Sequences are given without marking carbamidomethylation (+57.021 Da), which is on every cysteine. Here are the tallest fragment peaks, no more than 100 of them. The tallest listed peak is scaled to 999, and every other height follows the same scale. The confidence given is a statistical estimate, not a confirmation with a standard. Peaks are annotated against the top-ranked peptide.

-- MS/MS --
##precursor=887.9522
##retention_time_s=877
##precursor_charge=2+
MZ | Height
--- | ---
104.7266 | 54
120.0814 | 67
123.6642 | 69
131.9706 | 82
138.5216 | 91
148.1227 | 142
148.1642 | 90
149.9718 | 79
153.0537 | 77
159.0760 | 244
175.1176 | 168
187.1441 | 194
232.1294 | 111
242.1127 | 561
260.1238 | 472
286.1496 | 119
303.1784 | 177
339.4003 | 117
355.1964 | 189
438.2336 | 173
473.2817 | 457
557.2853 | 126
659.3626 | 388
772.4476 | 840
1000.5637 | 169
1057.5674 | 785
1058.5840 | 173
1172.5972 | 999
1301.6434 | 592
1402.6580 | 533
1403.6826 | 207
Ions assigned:
- y10, 1172.5972
- y6, 772.4476
- y9, 1057.5674
- y11, 1301.6434
- b3-H2O, 242.1127
- b3, 260.1238
- y4, 473.2817
- y5, 659.3626
- b2, 159.0760
- b4-H2O, 355.1964
- y2, 303.1784
- y8, 1000.5637
- y1, 175.1176
- y2-NH3, 286.1496
- a3, 232.1294
Best candidate: TGTLTEDGLDLWGIQR
Conf.: 99%
Alternatives: none close
Mods: none
Elemental formula: C77H123N21O27
Precursor mass error: +0.1 ppm
Backbone bonds with an ion: 11 of 15
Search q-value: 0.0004
Measured neutral mass: 1773.890 Da

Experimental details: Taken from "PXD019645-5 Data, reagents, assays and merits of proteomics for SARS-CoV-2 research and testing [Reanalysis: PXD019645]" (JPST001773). Digestion enzyme: trypsin. The mass spectrometer was Orbitrap Fusion Lumos.